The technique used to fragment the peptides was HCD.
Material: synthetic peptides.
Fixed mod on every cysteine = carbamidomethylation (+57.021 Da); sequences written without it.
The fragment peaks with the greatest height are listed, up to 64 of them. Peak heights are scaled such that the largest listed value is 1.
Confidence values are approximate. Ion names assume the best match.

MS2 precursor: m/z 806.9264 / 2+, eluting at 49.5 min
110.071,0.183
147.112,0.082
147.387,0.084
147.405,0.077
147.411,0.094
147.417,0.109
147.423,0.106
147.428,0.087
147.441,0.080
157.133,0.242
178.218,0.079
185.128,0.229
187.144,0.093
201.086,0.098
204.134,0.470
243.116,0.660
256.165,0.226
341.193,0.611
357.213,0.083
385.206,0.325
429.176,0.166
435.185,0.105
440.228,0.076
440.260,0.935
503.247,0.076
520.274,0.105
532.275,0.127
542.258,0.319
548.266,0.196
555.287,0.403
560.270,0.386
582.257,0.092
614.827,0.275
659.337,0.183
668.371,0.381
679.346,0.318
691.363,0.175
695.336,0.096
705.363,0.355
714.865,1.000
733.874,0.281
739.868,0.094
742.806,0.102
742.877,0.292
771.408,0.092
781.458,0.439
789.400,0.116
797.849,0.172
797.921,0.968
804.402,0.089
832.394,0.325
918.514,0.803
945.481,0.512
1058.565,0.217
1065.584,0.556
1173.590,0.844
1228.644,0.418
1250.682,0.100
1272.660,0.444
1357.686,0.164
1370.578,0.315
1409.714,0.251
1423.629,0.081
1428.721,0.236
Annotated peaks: y1 147.11, y2 204.13, y3 341.19, y4 440.26, y5 555.29, y6 668.37, y7 781.46, y8 918.51, y9 1065.58, y10 1228.64, y10^2 614.83, y11 1357.69, y11^2 679.35, y12 1428.72, y12^2 714.87, y13^2 771.41, b2 185.13, b3 256.17, b4 385.21, b5 548.27, b6 695.34, b7 832.39, b8 945.48, b9 1058.57, b10 1173.59, b11 1272.66, b12 1409.71, b12^2 705.36, b13^2 733.87, a2 157.13, a4 357.21, a5 520.27, a7 804.40, precursor-H2O^2 797.92, internal-AE 201.09, immonium H 110.07
Sequence: ALAEYFHILDVHGK (0.99)
Modifications: none | Theoretical neutral mass: 1611.8409 Da | Precursor mass error: -1.7 ppm | Matched intensity: 75% | Cleavages seen: 13 of 13 | Observed mass: 1611.838 Da